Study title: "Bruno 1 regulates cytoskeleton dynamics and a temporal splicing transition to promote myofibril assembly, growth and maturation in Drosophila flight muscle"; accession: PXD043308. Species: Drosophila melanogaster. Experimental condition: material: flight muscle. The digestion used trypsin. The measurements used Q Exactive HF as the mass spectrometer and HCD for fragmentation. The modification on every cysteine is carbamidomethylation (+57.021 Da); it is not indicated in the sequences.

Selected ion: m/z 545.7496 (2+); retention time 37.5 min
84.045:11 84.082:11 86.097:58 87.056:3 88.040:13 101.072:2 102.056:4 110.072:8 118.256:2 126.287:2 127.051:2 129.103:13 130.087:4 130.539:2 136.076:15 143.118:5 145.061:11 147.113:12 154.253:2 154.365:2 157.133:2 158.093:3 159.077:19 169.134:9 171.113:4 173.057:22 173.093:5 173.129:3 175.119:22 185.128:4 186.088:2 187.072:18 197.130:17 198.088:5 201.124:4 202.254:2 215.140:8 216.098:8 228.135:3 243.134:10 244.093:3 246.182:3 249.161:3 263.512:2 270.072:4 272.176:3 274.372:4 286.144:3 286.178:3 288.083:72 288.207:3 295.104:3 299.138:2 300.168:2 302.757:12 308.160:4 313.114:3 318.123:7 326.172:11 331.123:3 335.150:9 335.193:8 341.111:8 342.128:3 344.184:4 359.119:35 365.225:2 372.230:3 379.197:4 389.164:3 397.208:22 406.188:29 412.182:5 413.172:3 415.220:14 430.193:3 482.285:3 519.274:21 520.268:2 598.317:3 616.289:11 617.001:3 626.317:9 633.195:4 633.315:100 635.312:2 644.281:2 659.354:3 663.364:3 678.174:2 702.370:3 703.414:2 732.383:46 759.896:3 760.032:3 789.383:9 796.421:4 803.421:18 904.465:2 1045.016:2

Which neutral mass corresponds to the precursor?
The m/z less the proton mass (1.00728), all multiplied by 2, is 1089.485 Da.

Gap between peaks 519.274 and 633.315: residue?
The interval measures 114.041 and matches asparagine (N), residue mass 114.043.

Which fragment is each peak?
175.119 [y1 +R], 335.150 [y2 +C], 406.188 [y3 +A], 519.274 [y4 +L], 633.315 [y5 +N], 732.383 [y6 +V], 803.421 [y7 +A], 173.057 [b2 +DG], 288.083 [b3 +D], 359.119 [b4 +A], 158.093 [y1-NH3], 318.123 [y2-NH3], 389.164 [y3-NH3], 616.289 [y5-NH3], 270.072 [b3-H2O], 341.111 [b4-H2O], 88.040 [a1], 145.061 [a2], 331.123 [a4], 143.118 [internal-AV-CO], 157.133 [internal-LA-CO], 159.077 [internal-DA-CO], 171.113 [internal-AV], 185.128 [internal-LA], 187.072 [internal-DA], 228.135 [internal-NL], 244.093 [internal-GDA], 86.097 [L/I immonium], 87.056 [N immonium]

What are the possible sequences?
DGDAVNLACR
Probability correct: 0.99
Other possibilities: none

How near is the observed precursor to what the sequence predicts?
From the calculated m/z, 545.7509, an error of -2.4 ppm follows.

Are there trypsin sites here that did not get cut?
The peptide contains none.

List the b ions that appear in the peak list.
b2, b3 and b4.

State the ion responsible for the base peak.
The peak at m/z 633.315 is the ion y5, which here means the last 5 residues (NLACR), charge 1+.